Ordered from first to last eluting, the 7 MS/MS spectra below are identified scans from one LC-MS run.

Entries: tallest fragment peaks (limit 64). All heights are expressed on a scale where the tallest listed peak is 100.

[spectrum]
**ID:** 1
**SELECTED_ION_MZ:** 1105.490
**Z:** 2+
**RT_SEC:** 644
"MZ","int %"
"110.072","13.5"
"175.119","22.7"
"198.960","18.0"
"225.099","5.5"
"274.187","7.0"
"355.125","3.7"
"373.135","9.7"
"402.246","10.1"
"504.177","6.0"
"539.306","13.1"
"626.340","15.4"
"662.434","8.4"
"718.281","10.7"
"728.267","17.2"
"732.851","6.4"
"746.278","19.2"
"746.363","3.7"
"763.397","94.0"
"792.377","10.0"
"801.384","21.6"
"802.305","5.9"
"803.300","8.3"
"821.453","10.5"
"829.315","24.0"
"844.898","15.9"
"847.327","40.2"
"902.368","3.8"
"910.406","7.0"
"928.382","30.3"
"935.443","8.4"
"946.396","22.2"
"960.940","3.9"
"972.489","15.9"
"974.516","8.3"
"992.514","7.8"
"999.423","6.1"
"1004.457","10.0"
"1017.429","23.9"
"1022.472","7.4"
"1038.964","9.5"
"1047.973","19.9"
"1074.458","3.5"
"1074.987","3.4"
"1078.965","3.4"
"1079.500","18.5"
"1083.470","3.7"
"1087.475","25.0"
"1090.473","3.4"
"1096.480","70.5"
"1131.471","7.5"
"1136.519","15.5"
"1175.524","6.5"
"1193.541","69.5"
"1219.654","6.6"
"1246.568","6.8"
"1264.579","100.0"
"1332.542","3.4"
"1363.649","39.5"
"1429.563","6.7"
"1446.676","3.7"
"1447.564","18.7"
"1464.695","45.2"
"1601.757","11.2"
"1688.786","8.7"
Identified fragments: 175.119: y1+, 274.187: y2+, 402.246: y3+, 539.306: y4+, 626.340: y5+, 763.397: y6+, 935.443: y8+, 1022.472: y9+, 1079.500: y10+, 1136.519: y11+, 1193.541: y12+, 1264.579: y13+, 1363.649: y14+, 1464.695: y15+, 732.851: y15++, 1601.757: y16+, 801.384: y16++, 1688.786: y17+, 844.898: y17++, 960.940: y19++, 1004.457: y20++, 1047.973: y21++, 746.278: b7+, 847.327: b8+, 946.396: b9+, 1017.429: b10+, 1074.458: b11+, 1131.471: b12+, 1332.542: b15+, 1447.564: b16+, 746.363: y6-NH3+, 1175.524: y12-H2O+, 1246.568: y13-H2O+, 1446.676: y15-H2O+, 792.377: y16-H2O++, 1038.964: y21-H2O++, 373.135: b4-H2O+, 504.177: b5-H2O+, 728.267: b7-H2O+, 829.315: b8-H2O+, 928.382: b9-H2O+, 999.423: b10-H2O+, 1429.563: b16-H2O+, 718.281: a7+, 1096.480: parent-H2O++, 225.099: int(SH), 110.072: imm. H
Sequences that fit:
- DSSTMSHTVAGGGSGDHSHQVR: 0.99
Theoretical neutral mass: 2208.9567 Da; Intensity explained: 87%; Precursor neutral mass: 2208.965 Da

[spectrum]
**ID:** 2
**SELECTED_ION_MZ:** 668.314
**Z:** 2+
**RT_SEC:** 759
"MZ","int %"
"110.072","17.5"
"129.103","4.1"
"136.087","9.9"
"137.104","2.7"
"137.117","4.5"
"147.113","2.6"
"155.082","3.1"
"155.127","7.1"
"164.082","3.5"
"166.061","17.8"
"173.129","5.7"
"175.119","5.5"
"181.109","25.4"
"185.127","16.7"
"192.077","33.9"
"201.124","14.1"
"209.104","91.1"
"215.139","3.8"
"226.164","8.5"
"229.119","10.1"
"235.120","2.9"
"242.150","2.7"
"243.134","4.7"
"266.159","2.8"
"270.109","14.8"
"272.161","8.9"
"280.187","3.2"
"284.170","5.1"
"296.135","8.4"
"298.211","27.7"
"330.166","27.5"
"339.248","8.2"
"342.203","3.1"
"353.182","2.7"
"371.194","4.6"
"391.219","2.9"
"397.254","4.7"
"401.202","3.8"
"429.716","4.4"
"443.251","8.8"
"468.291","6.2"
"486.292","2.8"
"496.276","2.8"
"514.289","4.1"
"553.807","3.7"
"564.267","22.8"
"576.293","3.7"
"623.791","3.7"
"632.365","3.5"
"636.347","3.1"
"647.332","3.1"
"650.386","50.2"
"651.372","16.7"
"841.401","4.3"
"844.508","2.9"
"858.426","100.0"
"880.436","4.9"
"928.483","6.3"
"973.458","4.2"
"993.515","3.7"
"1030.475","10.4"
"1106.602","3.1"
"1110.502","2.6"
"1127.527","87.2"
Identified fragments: 175.119: y1+, 576.293: y4+, 647.332: y5+, 858.426: y7+, 429.716: y7++, 973.458: y8+, 1030.475: y9+, 1127.527: y10+, 564.267: y10++, 209.104: b2+, 841.401: y7-NH3+, 1110.502: y10-NH3+, 623.791: y11-H2O++, 181.109: a2+, 155.082: int(PG), 235.120: int(HP), 270.109: int(PGD), 110.072: imm. H
Sequences that fit:
- AHPGDPNAQC[Carbamidomethyl]LR: 0.99
Theoretical neutral mass: 1334.6150 Da; Intensity explained: 51%; Precursor neutral mass: 1334.613 Da

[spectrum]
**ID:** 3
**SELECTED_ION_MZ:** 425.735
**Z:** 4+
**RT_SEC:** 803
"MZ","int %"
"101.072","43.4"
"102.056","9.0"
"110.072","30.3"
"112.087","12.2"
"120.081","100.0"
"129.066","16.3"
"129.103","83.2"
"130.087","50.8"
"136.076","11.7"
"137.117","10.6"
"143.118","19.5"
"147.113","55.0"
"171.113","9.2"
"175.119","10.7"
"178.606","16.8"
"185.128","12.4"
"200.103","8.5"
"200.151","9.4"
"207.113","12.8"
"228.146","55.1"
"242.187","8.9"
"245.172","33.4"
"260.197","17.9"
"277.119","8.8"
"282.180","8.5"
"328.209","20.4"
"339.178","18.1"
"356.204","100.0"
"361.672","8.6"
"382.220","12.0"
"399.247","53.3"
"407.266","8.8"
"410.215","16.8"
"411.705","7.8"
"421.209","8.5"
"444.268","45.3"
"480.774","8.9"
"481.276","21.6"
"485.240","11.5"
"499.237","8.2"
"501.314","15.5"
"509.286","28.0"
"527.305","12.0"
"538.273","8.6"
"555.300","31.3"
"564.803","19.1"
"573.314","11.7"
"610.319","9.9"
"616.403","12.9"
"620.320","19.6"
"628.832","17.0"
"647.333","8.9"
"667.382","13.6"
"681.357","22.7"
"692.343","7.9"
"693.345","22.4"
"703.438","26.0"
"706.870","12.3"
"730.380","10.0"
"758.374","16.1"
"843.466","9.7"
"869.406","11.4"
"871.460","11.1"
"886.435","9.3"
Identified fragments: 147.113: y1+, 260.197: y2+, 407.266: y3+, 667.382: y5+, 480.774: y7++, 509.286: y8++, 573.314: y9++, 228.146: b2+, 356.204: b3+, 178.606: b3++, 555.300: b5+, 647.333: b11++, 129.103: y1-H2O+, 130.087: y1-NH3+, 242.187: y2-H2O+, 564.803: y9-NH3++, 628.832: y10-NH3++, 339.178: b3-NH3+, 410.215: b4-NH3+, 538.273: b5-NH3+, 200.151: a2+, 328.209: a3+, 527.305: a5+, 200.103: int(AQ), 101.072: imm. Q, 110.072: imm. H, 112.087: imm. R-NH3, 120.081: imm. F, 136.076: imm. Y
Sequences that fit:
- RAQAQQGHRPYFLK: 0.99
Theoretical neutral mass: 1698.9067 Da; Intensity explained: 60%; Precursor neutral mass: 1698.911 Da

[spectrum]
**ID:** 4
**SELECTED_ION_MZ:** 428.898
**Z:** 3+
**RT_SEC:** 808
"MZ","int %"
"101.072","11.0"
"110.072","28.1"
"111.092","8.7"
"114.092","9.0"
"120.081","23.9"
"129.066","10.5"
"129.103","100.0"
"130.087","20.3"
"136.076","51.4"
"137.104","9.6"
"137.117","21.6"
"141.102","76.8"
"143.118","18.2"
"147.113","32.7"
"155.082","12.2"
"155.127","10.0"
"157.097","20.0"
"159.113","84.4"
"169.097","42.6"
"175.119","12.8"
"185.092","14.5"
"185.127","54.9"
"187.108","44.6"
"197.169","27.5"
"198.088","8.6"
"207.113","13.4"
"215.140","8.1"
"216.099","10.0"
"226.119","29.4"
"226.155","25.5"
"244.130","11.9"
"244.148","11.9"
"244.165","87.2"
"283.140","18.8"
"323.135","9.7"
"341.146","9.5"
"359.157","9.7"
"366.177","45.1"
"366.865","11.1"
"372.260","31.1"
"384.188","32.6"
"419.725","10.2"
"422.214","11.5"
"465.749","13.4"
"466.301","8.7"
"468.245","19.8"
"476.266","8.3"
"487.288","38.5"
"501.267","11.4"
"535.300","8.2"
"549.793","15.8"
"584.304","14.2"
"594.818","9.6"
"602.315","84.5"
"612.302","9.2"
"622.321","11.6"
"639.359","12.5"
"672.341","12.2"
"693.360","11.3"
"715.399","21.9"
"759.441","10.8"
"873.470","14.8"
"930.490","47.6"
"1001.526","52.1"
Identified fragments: 147.113: y1+, 244.165: y2+, 372.260: y3+, 487.288: y4+, 244.148: y4++, 602.315: y5+, 715.399: y6+, 873.470: y8+, 930.490: y9+, 465.749: y9++, 1001.526: y10+, 501.267: y10++, 549.793: y11++, 366.865: y11+++, 187.108: b2+, 129.103: y1-H2O+, 130.087: y1-NH3+, 226.155: y2-H2O+, 584.304: y5-H2O+, 169.097: b2-H2O+, 159.113: a2+, 101.072: int(AG-CO), 129.066: int(AG), 157.097: int(SP-CO), 185.092: int(SP), 198.088: int(GGT-H2O), 215.140: int(TL), 216.099: int(GGT), 226.119: int(PAG), 244.130: int(DK), 283.140: int(PAGG), 359.157: int(DDK), 384.188: int(PAGGT)
Sequences that fit:
- VSPAGGTLDDKPK: 0.99
Theoretical neutral mass: 1283.6721 Da; Intensity explained: 63%; Precursor neutral mass: 1283.672 Da

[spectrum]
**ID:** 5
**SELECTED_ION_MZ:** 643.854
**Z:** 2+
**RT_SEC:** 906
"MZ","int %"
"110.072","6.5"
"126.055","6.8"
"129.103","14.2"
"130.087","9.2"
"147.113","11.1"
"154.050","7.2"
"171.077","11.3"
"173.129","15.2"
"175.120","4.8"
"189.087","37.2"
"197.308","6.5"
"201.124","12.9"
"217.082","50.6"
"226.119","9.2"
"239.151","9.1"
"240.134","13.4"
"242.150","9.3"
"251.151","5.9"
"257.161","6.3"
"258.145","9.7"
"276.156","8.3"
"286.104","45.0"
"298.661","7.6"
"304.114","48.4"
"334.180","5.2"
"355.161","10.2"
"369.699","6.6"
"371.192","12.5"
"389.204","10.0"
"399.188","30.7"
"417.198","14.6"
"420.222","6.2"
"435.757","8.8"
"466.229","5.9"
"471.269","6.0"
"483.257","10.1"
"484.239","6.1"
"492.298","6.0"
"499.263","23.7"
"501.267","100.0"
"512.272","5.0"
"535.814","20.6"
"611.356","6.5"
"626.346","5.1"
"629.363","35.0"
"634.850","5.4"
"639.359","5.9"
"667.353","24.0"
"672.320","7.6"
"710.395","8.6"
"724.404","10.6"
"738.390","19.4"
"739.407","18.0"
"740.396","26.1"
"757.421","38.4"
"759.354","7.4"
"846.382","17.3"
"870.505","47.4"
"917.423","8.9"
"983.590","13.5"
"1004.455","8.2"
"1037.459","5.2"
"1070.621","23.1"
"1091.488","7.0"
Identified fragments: 147.113: y1+, 276.156: y2+, 501.267: y4+, 629.363: y5+, 757.421: y6+, 870.505: y7+, 435.757: y7++, 983.590: y8+, 492.298: y8++, 1070.621: y9+, 535.814: y9++, 217.082: b2+, 304.114: b3+, 417.198: b4+, 129.103: y1-H2O+, 130.087: y1-NH3+, 258.145: y2-H2O+, 483.257: y4-H2O+, 484.239: y4-NH3+, 611.356: y5-H2O+, 739.407: y6-H2O+, 740.396: y6-NH3+, 286.104: b3-H2O+, 399.188: b4-H2O+, 512.272: b5-H2O+, 189.087: a2+, 389.204: a4+, 634.850: parent-H2O++, 173.129: int(SL-CO), 201.124: int(SL), 226.119: int(PQ), 242.150: int(IQ), 257.161: int(QK), 355.161: int(PQE)
Sequences that fit:
- SESLIQKPQEK: 0.99
Theoretical neutral mass: 1285.6878 Da; Intensity explained: 72%; Precursor neutral mass: 1285.693 Da

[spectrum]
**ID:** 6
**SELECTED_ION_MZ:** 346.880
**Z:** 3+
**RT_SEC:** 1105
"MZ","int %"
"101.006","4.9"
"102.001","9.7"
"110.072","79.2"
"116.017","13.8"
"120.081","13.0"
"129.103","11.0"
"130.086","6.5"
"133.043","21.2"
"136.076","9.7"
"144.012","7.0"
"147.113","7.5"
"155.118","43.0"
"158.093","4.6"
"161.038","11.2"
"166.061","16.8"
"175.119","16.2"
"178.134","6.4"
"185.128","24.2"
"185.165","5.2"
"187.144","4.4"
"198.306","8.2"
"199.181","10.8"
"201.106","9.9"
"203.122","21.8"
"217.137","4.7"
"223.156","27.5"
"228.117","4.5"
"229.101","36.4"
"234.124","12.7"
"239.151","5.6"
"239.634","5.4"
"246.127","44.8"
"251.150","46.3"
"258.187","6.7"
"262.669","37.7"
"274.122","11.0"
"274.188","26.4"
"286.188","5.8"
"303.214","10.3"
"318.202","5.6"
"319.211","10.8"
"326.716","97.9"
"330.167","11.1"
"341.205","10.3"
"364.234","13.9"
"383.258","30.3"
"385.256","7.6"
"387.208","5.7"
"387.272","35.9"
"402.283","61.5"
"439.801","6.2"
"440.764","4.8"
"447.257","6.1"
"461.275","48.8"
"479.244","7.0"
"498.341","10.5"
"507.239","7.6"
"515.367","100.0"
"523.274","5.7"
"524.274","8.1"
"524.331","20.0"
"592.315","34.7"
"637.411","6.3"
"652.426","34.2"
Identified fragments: 147.113: y1+, 303.214: y2+, 402.283: y3+, 515.367: y4+, 258.187: y4++, 652.426: y5+, 326.716: y5++, 383.258: y6++, 439.801: y7++, 274.122: b2+, 387.208: b3+, 129.103: y1-H2O+, 130.086: y1-NH3+, 286.188: y2-NH3+, 385.256: y3-NH3+, 498.341: y4-NH3+, 318.202: y5-NH3++, 133.043: a1+, 246.127: a2+, 341.205: parent-NH3+++, 223.156: int(LH-CO), 251.150: int(LH), 364.234: int(LLH), 110.072: imm. H
Sequences that fit:
- C[Carbamidomethyl]LLHIVRK: 0.99
Theoretical neutral mass: 1037.6168 Da; Intensity explained: 53%; Precursor neutral mass: 1037.618 Da

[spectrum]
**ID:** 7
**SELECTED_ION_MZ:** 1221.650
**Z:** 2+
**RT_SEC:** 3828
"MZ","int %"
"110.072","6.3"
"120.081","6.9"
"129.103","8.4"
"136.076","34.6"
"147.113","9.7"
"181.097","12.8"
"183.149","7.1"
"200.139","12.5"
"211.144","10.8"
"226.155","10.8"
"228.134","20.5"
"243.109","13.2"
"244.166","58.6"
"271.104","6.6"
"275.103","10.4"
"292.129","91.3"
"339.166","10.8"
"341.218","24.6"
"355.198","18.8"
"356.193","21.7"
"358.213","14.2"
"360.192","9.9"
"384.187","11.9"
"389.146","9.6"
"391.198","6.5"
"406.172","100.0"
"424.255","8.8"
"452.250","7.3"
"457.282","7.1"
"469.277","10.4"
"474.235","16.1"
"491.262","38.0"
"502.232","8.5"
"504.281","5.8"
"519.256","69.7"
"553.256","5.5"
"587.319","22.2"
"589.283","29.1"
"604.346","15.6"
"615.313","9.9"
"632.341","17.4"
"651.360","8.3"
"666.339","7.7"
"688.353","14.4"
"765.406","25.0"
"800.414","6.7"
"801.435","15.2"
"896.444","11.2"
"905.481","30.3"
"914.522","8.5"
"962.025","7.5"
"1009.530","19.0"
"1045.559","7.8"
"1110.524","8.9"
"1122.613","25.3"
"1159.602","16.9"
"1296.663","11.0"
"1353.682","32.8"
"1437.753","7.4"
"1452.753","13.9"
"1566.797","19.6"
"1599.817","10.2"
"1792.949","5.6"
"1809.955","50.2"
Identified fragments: 147.113: y1+, 244.166: y2+, 589.283: y5+, 688.353: y6+, 801.435: y7+, 914.522: y8+, 1045.559: y9+, 1159.602: y10+, 1296.663: y11+, 1353.682: y12+, 1452.753: y13+, 1599.817: y14+, 800.414: y14++, 1809.955: y16+, 905.481: y16++, 962.025: y17++, 292.129: b2+, 406.172: b3+, 519.256: b4+, 632.341: b5+, 129.103: y1-H2O+, 226.155: y2-H2O+, 355.198: y3-H2O+, 275.103: b2-NH3+, 389.146: b3-NH3+, 502.232: b4-NH3+, 615.313: b5-NH3+, 491.262: a4+, 604.346: a5+, 183.149: int(LP-CO), 200.139: int(NL-CO), 211.144: int(LP), 228.134: int(NL), 243.109: int(QN), 341.218: int(NLL), 356.193: int(QNL), 358.213: int(PLF), 457.282: int(PLFV), 469.277: int(QNLL), 651.360: int(PLFVGH), 110.072: imm. H, 120.081: imm. F, 136.076: imm. Y
Sequences that fit:
- YQNLLPLFVGHNMLLVSEEPK picked at isotope +1: 0.90
Theoretical neutral mass: 2440.2825 Da; Intensity explained: 79%; Precursor neutral mass: 2441.285 Da (M+1 peak)

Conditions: The material is from Homo sapiens. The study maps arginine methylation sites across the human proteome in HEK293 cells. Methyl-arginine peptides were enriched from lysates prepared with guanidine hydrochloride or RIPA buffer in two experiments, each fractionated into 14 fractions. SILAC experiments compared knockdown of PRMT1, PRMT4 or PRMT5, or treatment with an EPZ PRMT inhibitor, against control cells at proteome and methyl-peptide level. Recorded for this sample: strain: HEK293; material: cells; extract: total proteome; method: SILAC labelling; fraction: 12. Proteins were proteolysed with trypsin. Fragmentation = HCD.